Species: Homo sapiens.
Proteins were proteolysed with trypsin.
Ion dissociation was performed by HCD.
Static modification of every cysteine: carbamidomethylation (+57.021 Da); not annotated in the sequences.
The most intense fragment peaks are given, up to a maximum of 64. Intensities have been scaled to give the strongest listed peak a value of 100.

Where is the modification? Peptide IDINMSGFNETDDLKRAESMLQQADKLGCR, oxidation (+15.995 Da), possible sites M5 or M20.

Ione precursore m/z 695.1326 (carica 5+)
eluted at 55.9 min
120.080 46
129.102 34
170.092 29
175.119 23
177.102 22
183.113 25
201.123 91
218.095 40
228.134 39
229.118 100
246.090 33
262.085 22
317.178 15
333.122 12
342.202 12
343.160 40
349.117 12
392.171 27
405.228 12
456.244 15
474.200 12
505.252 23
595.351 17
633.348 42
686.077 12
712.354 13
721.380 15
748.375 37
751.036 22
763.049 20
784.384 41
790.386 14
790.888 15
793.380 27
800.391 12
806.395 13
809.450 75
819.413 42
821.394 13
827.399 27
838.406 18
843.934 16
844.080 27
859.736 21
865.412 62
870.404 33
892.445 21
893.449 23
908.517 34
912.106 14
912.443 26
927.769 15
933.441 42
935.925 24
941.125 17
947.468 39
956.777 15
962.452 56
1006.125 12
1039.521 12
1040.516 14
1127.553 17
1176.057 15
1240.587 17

Localization to M20 is in line with y20^3+ at 784.384, y22^3+ at 865.412 and y25^3+ at 962.452; localization to M5 is not. The site is M20, and the peptide is written IDINMSGFNETDDLKRAESM(ox)LQQADKLGCR.

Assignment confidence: highly likely, 95%
Fragment annotation: imm(F) at 120.080, y1 at 175.119, a2 at 201.123, int. NM-CO at 218.095, int. IN at 228.134, b2 at 229.118, int. NM at 246.090, y5^2+ at 317.178, int. NMS at 333.122, b3 at 342.202, int. DIN at 343.160, y3 at 392.171, b4 at 456.244, int. DINM at 474.200, y4 at 505.252, y5 at 633.348, y18^3+ at 712.354, y6 at 748.375, y20^3+ at 784.384, y7 at 819.413, y21^3+ at 827.399, y22^3+ at 865.412, y24^3+ at 933.441, y8 at 947.468, y25^3+ at 962.452, y26^3+ at 1006.125, y21^2+ at 1240.587